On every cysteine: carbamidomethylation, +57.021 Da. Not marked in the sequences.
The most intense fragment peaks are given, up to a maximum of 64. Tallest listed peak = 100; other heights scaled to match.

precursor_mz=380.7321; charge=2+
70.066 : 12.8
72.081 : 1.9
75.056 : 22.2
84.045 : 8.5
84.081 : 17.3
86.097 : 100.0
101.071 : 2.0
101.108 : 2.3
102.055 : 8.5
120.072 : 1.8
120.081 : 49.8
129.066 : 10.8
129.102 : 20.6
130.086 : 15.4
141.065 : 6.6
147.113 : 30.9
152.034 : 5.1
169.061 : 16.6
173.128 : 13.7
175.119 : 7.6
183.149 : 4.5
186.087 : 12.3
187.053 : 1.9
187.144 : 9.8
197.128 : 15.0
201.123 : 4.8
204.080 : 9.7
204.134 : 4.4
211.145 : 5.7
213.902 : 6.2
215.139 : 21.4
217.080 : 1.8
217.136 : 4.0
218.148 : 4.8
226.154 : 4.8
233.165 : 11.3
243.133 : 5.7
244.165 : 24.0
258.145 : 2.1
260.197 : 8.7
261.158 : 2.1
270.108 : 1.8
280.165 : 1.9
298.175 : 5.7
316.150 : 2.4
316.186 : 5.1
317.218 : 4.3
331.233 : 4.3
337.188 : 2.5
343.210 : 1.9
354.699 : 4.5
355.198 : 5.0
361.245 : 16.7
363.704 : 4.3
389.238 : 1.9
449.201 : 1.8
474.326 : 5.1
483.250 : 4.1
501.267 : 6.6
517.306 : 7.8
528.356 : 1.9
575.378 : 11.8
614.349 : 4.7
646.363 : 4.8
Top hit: GQTITLK (high, 95%)
Molecular formula: C33H61N9O11
Error: +0.8 ppm
Explained intensity: 47%
Peaks accounted for:
y1	147.113
y2	260.197
y3	361.245
y4	474.326
y5	575.378
b2	186.087
b5	501.267
b6	614.349
y1-H2O	129.102
y1-NH3	130.086
y6-H2O++	343.210
b2-NH3	169.061
b3-NH3	270.108
b5-H2O	483.250
int TIT-H2O	298.175
int TIT	316.186
imm(Q-NH3)	84.045
imm(K-NH3)	84.081
imm(L/I)	86.097
imm(Q)	101.071
imm(K)	101.108

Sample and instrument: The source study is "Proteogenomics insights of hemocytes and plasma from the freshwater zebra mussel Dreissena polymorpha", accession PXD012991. Origin (species): Dreissena polymorpha. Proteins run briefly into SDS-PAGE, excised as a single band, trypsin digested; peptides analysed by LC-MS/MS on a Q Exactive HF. Protease: trypsin.